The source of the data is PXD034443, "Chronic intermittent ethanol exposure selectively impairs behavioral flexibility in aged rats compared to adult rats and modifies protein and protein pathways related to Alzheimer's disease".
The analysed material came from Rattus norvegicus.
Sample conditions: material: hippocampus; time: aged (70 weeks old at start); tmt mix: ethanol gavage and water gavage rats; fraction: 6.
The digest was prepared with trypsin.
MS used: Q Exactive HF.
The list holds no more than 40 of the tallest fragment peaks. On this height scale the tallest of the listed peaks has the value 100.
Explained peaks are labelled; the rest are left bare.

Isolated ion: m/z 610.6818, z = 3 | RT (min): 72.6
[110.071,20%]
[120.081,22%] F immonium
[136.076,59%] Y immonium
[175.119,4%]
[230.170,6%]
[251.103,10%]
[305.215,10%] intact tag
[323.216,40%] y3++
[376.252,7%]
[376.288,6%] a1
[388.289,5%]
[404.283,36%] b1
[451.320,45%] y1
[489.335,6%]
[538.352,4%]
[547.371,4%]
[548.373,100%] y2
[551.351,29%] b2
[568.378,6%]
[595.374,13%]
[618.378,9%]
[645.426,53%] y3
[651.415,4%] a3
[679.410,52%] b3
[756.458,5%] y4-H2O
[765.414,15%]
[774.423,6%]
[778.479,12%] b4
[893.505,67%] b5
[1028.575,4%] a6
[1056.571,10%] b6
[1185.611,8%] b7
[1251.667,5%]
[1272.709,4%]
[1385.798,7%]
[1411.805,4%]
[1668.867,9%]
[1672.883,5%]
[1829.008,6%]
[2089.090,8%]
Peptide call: [TMTpro]-VFQVDYEPPK[TMTpro] 0.99
Molecular formula: C74[13C]14H134N14[15N]4O23
Calculated monoisotopic mass: 1829.0220 Da
Precursor mass error: +0.8 ppm
Explained intensity: 78%